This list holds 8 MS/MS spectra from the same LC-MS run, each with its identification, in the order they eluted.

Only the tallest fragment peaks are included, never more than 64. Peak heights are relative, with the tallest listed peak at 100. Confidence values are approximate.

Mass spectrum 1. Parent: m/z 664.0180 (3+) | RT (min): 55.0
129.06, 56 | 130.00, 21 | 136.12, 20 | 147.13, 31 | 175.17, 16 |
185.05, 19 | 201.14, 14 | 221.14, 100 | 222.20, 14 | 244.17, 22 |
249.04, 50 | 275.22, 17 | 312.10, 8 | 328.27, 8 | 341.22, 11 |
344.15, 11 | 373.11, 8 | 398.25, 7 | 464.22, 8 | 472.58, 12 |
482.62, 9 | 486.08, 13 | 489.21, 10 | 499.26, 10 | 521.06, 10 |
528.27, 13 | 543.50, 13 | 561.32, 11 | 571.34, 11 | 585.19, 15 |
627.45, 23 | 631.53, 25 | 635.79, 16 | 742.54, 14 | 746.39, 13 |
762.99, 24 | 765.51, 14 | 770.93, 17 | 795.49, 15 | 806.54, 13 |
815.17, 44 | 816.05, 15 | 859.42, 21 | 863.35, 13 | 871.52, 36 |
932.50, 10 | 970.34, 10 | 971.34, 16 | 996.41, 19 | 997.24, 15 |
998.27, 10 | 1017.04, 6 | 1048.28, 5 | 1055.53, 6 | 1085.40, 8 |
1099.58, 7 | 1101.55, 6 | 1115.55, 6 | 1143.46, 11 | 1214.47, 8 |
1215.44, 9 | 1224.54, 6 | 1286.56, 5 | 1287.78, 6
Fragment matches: {"147.13": "y1 +K", "275.22": "y2 +K", "631.53": "y5 +LNE", "746.39": "y6 +D", "859.42": "y7 +I", "996.41": "y8 +H", "499.26": "y8++", "1143.46": "y9 +F", "1214.47": "y10 +A", "815.17": "y14++", "871.52": "y15++ +I", "249.04": "b2 +TF", "129.06": "y1-H2O", "344.15": "b3-H2O", "221.14": "a2", "997.24": "y8 isotope"}
Putative peptide: TFISQQAAFHIDLNEKK
Confidence in the match: almost certain, 99%
Backbone bonds with an ion: 10 of 16
From protein: Leucine--tRNA ligase, cytoplasmic (lars1.L, Q6AX83)
Species: Xenopus laevis

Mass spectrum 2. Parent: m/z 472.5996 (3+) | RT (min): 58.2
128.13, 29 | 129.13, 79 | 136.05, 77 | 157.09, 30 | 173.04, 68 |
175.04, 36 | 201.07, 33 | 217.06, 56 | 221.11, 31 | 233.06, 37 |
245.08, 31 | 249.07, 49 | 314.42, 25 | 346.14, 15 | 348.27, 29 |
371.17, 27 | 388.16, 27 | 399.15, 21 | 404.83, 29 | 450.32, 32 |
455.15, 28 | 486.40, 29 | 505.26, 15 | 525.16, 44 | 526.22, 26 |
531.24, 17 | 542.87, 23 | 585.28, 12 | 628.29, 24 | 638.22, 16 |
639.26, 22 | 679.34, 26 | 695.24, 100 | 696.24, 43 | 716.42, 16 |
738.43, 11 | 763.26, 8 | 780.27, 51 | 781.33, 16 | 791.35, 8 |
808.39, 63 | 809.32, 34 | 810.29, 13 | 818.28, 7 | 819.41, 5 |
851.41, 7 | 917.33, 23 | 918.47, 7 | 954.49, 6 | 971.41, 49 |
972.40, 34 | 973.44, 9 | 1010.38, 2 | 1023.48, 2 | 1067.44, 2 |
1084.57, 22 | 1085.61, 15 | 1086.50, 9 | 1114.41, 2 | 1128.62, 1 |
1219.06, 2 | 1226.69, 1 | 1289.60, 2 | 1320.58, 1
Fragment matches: {"175.04": "y1 +R", "388.16": "y3 +NV", "525.16": "y4 +H", "638.22": "y5 +L", "695.24": "y6 +G", "348.27": "y6++", "808.39": "y7 +L", "404.83": "y7++", "971.41": "y8 +Y", "486.40": "y8++", "1084.57": "y9 +L", "542.87": "y9++", "201.07": "b2 +VT", "157.09": "y1-H2O", "371.17": "y3-NH3", "791.35": "y7-NH3", "954.49": "y8-NH3", "1067.44": "y9-NH3", "173.04": "a2", "136.05": "immonium Y", "696.24": "y6 isotope", "809.32": "y7 isotope", "972.40": "y8 isotope", "1085.61": "y9 isotope"}
Putative peptide: VTMLYLGLHNVR
Confidence in the match: almost certain, 99%
Backbone bonds with an ion: 9 of 11

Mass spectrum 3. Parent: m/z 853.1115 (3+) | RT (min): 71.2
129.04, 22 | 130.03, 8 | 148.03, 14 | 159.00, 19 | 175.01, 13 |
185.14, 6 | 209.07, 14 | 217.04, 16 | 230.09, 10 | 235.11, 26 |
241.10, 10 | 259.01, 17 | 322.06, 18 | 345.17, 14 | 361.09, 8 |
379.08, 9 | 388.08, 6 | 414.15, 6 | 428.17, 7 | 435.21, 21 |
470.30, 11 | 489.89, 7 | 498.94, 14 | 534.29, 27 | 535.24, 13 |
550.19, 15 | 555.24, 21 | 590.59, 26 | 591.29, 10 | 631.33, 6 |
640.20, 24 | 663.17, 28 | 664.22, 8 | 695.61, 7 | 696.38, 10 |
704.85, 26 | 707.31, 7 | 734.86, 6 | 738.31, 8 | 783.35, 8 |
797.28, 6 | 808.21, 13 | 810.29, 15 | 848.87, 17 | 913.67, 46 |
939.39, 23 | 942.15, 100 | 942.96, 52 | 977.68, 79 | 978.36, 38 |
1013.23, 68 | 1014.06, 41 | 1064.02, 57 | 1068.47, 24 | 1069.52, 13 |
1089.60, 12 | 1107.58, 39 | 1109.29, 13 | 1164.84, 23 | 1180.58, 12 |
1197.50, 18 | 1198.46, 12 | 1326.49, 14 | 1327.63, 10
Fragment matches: {"175.01": "y1 +R", "734.86": "y13++", "913.67": "y16++ +PLF", "942.15": "y17++ +G", "977.68": "y18++ +A", "1013.23": "y19++ +A", "1064.02": "y20++ +T", "1107.58": "y21++ +S", "1164.84": "y22++ +D", "159.00": "b2 +TG", "230.09": "b3 +A", "345.17": "b4 +D", "1089.60": "b12", "414.15": "b5-H2O"}
Putative peptide: TGADSTAAGPLFQQRPYPSPGAVLR
Confidence in the match: highly likely, 90%
Backbone bonds with an ion: 10 of 24

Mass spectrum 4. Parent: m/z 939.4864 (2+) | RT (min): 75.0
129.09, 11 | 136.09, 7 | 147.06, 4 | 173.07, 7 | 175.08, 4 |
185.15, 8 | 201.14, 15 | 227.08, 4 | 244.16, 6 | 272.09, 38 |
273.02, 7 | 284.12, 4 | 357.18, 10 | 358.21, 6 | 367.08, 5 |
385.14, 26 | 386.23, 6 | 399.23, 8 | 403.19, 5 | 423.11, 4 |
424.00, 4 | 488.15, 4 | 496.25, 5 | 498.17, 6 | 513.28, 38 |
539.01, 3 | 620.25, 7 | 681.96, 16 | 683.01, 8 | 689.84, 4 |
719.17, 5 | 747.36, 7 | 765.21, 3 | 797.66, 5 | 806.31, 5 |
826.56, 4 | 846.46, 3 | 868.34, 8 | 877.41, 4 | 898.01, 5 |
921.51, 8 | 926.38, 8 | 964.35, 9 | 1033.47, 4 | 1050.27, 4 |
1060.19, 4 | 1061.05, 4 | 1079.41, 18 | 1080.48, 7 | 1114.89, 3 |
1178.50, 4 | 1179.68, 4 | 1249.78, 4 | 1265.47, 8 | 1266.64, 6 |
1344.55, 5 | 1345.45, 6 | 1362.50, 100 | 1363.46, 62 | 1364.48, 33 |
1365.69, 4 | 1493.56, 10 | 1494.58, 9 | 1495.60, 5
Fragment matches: {"175.08": "y1 +R", "620.25": "y6", "719.17": "y7 +V", "806.31": "y8 +S", "877.41": "y9 +A", "964.35": "y10 +S", "1079.41": "y11 +D", "1178.50": "y12 +V", "1265.47": "y13 +S", "1362.50": "y14 +P", "681.96": "y14++", "1493.56": "y15 +M", "747.36": "y15++", "201.14": "b2 +TV", "272.09": "b3 +A", "385.14": "b4 +L", "1344.55": "y14-H2O", "367.08": "b4-H2O", "498.17": "b5-H2O", "173.07": "a2", "244.16": "a3", "488.15": "a5", "357.18": "a4 or y3-H2O", "386.23": "b4 isotope", "1080.48": "y11 isotope", "1266.64": "y13 isotope", "1363.46": "y14 isotope", "1494.58": "y15 isotope"}
Putative peptide: TVALMPSVDSASVSASSIR
Confidence in the match: almost certain, 99%
Backbone bonds with an ion: 13 of 18
From protein: Ankyrin repeat and KH domain-containing protein 1 isoform X1 (LOC108710905, A0A1L8GXE6)
Species: Xenopus laevis

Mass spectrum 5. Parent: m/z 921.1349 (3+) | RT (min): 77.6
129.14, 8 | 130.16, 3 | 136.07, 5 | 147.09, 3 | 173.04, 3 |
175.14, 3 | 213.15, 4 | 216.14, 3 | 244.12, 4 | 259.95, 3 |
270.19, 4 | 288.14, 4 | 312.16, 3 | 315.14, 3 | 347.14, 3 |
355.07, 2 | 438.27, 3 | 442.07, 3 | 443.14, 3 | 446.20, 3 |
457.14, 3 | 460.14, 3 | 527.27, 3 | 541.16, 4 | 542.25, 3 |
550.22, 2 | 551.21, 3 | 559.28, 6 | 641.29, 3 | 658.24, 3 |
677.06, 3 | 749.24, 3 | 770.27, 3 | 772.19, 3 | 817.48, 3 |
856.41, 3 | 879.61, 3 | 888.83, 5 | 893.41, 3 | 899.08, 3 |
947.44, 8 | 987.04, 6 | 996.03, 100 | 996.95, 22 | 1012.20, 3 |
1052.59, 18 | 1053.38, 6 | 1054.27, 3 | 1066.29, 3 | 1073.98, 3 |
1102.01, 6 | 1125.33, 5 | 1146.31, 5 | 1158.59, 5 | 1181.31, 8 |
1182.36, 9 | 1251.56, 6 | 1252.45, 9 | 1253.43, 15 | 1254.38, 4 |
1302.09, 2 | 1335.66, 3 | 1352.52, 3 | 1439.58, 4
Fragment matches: {"175.14": "y1 +R", "312.16": "y2 +H", "1335.66": "y12", "899.08": "y16++", "1102.01": "y20++", "1158.59": "y21++ +L", "315.14": "b3 +VSQ", "446.20": "b4 +M", "559.28": "b5 +L", "658.24": "b6 +V"}
Putative peptide: VSQMLVLPPFQGEGHGAQLMETVHR
Confidence in the match: almost certain, 99%
Backbone bonds with an ion: 8 of 24

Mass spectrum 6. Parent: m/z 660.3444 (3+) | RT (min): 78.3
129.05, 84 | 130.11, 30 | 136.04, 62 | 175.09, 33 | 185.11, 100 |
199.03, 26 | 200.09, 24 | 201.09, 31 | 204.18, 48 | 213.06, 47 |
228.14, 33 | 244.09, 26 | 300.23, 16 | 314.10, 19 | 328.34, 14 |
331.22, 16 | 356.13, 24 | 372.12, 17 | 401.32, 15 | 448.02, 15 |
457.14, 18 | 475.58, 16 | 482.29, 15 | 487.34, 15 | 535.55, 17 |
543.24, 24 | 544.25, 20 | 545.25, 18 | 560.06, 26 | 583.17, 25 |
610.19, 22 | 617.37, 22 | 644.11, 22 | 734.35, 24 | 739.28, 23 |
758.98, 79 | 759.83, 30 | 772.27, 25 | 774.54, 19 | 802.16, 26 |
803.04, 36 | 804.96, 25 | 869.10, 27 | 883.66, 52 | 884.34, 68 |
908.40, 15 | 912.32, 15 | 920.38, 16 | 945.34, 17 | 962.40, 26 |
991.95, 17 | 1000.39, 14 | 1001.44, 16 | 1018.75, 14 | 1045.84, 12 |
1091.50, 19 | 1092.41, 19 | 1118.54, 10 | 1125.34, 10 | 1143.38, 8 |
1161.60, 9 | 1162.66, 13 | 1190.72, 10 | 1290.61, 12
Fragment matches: {"204.18": "y2 +GK", "448.02": "y4 +MI", "734.35": "y7 +ASQ", "962.40": "y9 +DI", "1161.60": "y11 +AK", "1290.61": "y12 +E", "758.98": "y14++ +PE", "535.55": "y15+++ +S", "884.34": "y16++ +Y", "213.06": "b2 +IV", "560.06": "b5 +YSP", "129.05": "y1-H2O", "185.11": "a2", "136.04": "immonium Y"}
Putative peptide: IVYSPEEAKDIASQMIGK
Confidence in the match: almost certain, 99%
Backbone bonds with an ion: 10 of 17

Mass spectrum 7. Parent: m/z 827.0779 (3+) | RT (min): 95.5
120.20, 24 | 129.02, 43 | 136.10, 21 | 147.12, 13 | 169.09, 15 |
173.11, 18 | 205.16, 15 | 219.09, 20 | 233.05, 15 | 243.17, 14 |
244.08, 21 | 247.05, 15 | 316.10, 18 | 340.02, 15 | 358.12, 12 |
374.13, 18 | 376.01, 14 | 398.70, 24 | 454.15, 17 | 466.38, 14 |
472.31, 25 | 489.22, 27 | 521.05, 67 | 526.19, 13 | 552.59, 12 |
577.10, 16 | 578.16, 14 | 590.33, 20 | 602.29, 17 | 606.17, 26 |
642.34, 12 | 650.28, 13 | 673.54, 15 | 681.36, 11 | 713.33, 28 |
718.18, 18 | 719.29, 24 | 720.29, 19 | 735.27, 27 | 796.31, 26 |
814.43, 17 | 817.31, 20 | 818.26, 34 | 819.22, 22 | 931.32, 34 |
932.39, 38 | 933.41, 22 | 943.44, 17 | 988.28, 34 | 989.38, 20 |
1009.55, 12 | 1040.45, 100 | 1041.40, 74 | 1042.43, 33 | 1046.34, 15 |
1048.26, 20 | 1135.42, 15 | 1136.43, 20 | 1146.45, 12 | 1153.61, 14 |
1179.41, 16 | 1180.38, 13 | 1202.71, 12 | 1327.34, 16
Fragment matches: {"376.01": "y3 +NSR", "489.22": "y4 +I", "602.29": "y5 +I", "796.31": "y7 +GH", "398.70": "y7++", "943.44": "y8 +F", "1040.45": "y9 +P", "521.05": "y9++", "1153.61": "y10 +L", "1009.55": "y17++", "673.54": "y17+++", "233.05": "b2 +TM", "1048.26": "b9", "1179.41": "b10 +M", "244.08": "y2-H2O", "358.12": "y3-H2O", "316.10": "b3-H2O", "205.16": "a2", "590.33": "b5 or b10++", "120.20": "immonium F", "1041.40": "y9 isotope", "1180.38": "b10 isotope"}
Putative peptide: TMTQKDVEDMFLPFGHIINSR
Confidence in the match: almost certain, 99%
Backbone bonds with an ion: 11 of 20

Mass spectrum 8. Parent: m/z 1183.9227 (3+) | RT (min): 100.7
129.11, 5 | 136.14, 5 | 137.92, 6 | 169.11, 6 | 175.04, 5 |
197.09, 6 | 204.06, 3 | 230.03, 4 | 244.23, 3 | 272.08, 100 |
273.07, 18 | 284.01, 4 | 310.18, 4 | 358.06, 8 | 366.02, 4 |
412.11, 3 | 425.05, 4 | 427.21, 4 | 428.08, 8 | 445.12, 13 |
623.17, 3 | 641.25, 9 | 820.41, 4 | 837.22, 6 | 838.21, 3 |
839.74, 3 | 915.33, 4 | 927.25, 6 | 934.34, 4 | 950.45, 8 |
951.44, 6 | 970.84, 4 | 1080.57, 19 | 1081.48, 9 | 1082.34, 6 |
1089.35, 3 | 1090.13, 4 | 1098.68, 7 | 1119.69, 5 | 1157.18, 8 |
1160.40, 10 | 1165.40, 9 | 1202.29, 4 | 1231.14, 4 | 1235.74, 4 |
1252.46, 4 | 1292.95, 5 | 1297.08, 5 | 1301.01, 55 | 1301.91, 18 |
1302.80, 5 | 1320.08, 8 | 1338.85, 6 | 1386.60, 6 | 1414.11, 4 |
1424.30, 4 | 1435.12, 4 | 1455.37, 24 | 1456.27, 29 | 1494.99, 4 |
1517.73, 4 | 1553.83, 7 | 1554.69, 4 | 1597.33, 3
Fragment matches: {"175.04": "y1 +R", "272.08": "y2 +P", "1080.57": "y18++", "1301.01": "y22++", "1455.37": "y25++ +PVI", "230.03": "b2 +DN", "358.06": "b3 +Q", "445.12": "b4 +S", "641.25": "b6 +PV", "837.22": "b8 +PV", "950.45": "b9 +I", "427.21": "b4-H2O", "428.08": "b4-NH3", "623.17": "b6-H2O", "820.41": "b8-NH3", "136.14": "immonium Y", "838.21": "b8 isotope", "951.44": "b9 isotope"}
Putative peptide: DNQSPVPVIPPMDPVDRQIEFMPTKAPYDPR
Confidence in the match: highly likely, 90%
Backbone bonds with an ion: 9 of 30
From protein: acetyl-CoA carboxylase (LOC108715603, A0A1L8HZX3)
Species: Xenopus laevis

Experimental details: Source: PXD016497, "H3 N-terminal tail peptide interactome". Origin (species): Xenopus laevis. The study asks why the histone variant H3.3, and in particular its serine 31, is required for Xenopus gastrulation. Biotinylated H3.3 N-terminal tail peptides (wild type, S31A, phospho-mimic S31D) were used as baits in pull-downs from interphase or mitotic Xenopus egg extracts to identify proteins attracted or repelled by the S31 change. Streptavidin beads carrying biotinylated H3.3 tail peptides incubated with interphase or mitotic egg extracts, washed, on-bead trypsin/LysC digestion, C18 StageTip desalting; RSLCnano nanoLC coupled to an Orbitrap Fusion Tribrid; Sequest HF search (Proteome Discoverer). Sample details: material: egg extract; extract: biotinylated H3.3 N-terminal tail peptide pull-down, streptavidin beads. Protease for the digest: trypsin. Fragmented using HCD. MS2 resolution: low (0.5 m/z tolerance).